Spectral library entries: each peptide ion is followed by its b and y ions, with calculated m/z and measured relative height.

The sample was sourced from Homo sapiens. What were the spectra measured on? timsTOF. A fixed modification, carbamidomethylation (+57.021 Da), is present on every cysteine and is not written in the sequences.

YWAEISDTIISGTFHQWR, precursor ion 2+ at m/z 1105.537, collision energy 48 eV
350.150 ... 866 [b2], 421.187 ... 928 [b3], 489.257 ... 548 [y3], 550.230 ... 742 [b4]
626.316 ... 504 [y4], 663.314 ... 999 [b5], 865.373 ... 486 [b7], 874.432 ... 256 [y6]
931.453 ... 601 [y7], 966.420 ... 407 [b8], 1018.485 ... 362 [y8], 1079.504 ... 327 [b9]
1131.569 ... 964 [y9], 1345.701 ... 928 [y11], 1460.728 ... 583 [y12], 1547.760 ... 398 [y13]

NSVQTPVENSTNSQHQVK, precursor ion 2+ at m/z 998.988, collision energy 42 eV
301.151 ... 636 [b3], 530.257 ... 753 [b5], 726.389 ... 934 [y6], 840.432 ... 999 [y7]
1142.555 ... 649 [y10], 1271.586 ... 753 [b12], 1271.597 ... 402 [y11], 1467.719 ... 675 [y13]
1568.766 ... 415 [y14], 1623.736 ... 908 [b15]

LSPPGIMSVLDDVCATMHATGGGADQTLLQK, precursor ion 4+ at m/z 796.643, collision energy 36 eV
365.727 ... 551 [y6 2+], 388.255 ... 224 [y3], 423.240 ... 441 [y7 2+], 458.759 ... 491 [y8 2+]
501.340 ... 451 [y4], 565.334 ... 356 [b6], 602.387 ... 245 [y5], 696.375 ... 274 [b7]
698.863 ... 320 [y14 2+], 730.446 ... 192 [y6], 764.383 ... 405 [y15 2+], 783.407 ... 213 [b8]
814.907 ... 395 [y16 2+], 845.473 ... 288 [y7], 850.425 ... 597 [y17 2+], 882.475 ... 217 [b9]
916.510 ... 231 [y8], 930.441 ... 999 [y18 2+], 973.531 ... 206 [y9], 979.975 ... 516 [y19 2+]
995.559 ... 391 [b10], 998.470 ... 334 [b19 2+], 1030.553 ... 139 [y10], 1037.488 ... 277 [y20 2+]
1048.994 ... 156 [b20 2+], 1087.574 ... 242 [y11], 1095.002 ... 501 [y21 2+], 1134.526 ... 260 [b23 2+]
1151.544 ... 242 [y22 2+], 1170.045 ... 252 [b24 2+], 1188.622 ... 334 [y12], 1201.078 ... 231 [y23 2+]
1225.613 ... 277 [b12], 1227.559 ... 444 [b25 2+], 1244.594 ... 316 [y24 2+], 1324.682 ... 206 [b13]
1398.654 ... 185 [b28 2+]

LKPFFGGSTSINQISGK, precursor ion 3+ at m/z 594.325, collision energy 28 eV
291.166 ... 235 [y3], 404.250 ... 459 [y4], 423.738 ... 824 [y8 2+], 474.261 ... 180 [y9 2+]
517.777 ... 475 [y10 2+], 532.309 ... 999 [y5], 625.332 ... 306 [b12 2+], 633.376 ... 240 [b5]
646.352 ... 813 [y6], 648.333 ... 317 [y13 2+], 690.397 ... 186 [b6], 721.867 ... 546 [y14 2+]
747.419 ... 262 [b7], 759.436 ... 273 [y7], 770.394 ... 470 [y15 2+], 834.441 ... 339 [y16 2+]
834.451 ... 169 [b8], 846.468 ... 453 [y8], 935.499 ... 251 [b9], 947.516 ... 502 [y9]
1022.531 ... 480 [b10], 1135.615 ... 229 [b11], 1148.591 ... 306 [y12], 1377.716 ... 235 [b13]

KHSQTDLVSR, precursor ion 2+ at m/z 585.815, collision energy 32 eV
266.161 ... 960 [b2], 474.303 ... 661 [y4], 690.378 ... 415 [y6], 810.410 ... 369 [b7]
818.437 ... 899 [y7], 905.469 ... 999 [y8], 1042.528 ... 799 [y9]

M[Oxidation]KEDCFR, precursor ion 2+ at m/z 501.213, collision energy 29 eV
276.138 ... 999 [b2], 322.187 ... 597 [y2], 405.180 ... 490 [b3], 482.218 ... 798 [y3]
520.207 ... 241 [b4], 597.245 ... 429 [y4], 726.288 ... 838 [y5], 854.383 ... 362 [y6]

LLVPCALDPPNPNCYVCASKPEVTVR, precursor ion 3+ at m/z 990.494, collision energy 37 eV
227.175 ... 343 [b2], 326.244 ... 291 [b3], 423.297 ... 404 [b4], 493.785 ... 400 [y9 2+]
654.364 ... 187 [b6], 700.399 ... 304 [y6], 767.448 ... 417 [b7], 882.475 ... 569 [b8]
890.429 ... 434 [y15 2+], 986.563 ... 182 [y9], 1044.504 ... 999 [y18 2+], 1102.017 ... 352 [y19 2+]
1146.594 ... 165 [y10], 1158.559 ... 660 [y20 2+], 1190.624 ... 252 [b11], 1274.093 ... 235 [y22 2+]
1322.620 ... 604 [y23 2+], 1372.154 ... 182 [y24 2+]

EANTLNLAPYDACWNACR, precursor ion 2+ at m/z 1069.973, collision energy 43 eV
315.130 ... 371 [b3], 335.150 ... 288 [y2], 406.187 ... 261 [y3], 416.178 ... 458 [b4]
520.230 ... 300 [y4], 529.262 ... 355 [b5], 643.305 ... 999 [b6], 706.309 ... 265 [y5]
756.389 ... 391 [b7], 827.426 ... 604 [b8], 866.340 ... 126 [y6], 937.377 ... 103 [y7]
1052.404 ... 91 [y8], 1202.569 ... 272 [b11], 1312.520 ... 442 [y10], 1383.557 ... 332 [y11]
1433.637 ... 107 [b13], 1610.684 ... 182 [y13]

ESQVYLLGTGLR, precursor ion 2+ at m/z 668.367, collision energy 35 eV
288.203 ... 172 [y2], 345.140 ... 196 [b3], 345.224 ... 258 [y3], 444.209 ... 220 [b4]
446.272 ... 196 [y4], 503.294 ... 745 [y5], 607.272 ... 140 [b5], 616.378 ... 999 [y6]
720.356 ... 190 [b6], 729.462 ... 807 [y7], 833.440 ... 148 [b7], 890.462 ... 92 [b8]
892.525 ... 470 [y8], 991.509 ... 92 [b9], 991.594 ... 546 [y9], 1119.652 ... 112 [y10]
1206.684 ... 112 [y11]

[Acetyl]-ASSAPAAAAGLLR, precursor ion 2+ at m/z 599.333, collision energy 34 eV
201.087 ... 59 [b2], 288.203 ... 70 [y2], 401.287 ... 119 [y3], 458.309 ... 341 [y4]
529.346 ... 999 [y5], 600.383 ... 153 [y6], 669.320 ... 126 [b8], 740.357 ... 51 [b9]
797.379 ... 118 [b10]